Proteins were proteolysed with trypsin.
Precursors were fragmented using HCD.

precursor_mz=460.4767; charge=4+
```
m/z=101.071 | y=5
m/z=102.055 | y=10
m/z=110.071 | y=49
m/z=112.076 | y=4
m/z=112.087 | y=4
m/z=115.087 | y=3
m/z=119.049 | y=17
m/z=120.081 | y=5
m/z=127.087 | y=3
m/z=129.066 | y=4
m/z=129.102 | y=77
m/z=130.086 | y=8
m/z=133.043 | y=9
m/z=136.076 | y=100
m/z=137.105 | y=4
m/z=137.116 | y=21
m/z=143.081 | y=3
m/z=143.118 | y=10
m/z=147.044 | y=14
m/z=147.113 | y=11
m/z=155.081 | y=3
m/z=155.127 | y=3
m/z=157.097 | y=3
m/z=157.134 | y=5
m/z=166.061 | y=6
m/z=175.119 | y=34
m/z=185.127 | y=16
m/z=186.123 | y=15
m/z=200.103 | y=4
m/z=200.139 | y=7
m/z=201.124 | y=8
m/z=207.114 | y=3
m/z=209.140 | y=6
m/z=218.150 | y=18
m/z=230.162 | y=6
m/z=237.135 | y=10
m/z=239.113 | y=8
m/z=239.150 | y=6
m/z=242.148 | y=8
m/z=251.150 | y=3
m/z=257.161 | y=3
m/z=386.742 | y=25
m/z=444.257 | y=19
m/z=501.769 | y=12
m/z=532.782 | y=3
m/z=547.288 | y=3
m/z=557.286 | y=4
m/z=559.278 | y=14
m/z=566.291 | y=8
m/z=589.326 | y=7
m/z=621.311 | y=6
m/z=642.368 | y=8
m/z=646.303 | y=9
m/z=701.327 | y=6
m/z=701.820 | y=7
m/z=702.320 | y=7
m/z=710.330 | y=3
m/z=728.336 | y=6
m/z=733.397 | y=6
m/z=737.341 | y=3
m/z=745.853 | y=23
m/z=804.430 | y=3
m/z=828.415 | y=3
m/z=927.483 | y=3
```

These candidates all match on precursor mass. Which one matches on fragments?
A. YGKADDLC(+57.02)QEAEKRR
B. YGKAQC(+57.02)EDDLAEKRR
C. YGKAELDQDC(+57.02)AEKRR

B fits best.

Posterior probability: 99%
Peak assignments:
mz,ion
101.071,imm(Q)
102.055,imm(E)
112.087,imm(R-17)
133.043,imm(C(cam))
136.076,imm(Y)
175.119,y1
230.162,y3^2
257.161,internal GKA
386.742,y6^2
444.257,y7^2
501.769,y8^2
557.286,y9-18^2
559.278,y14^3
566.291,y9^2
642.368,y5-17
646.303,y10^2
701.327,y11-18^2
701.820,y11-17^2
702.320,y11-17^2 isotope
710.330,y11^2
737.341,y12-17^2
745.853,y12^2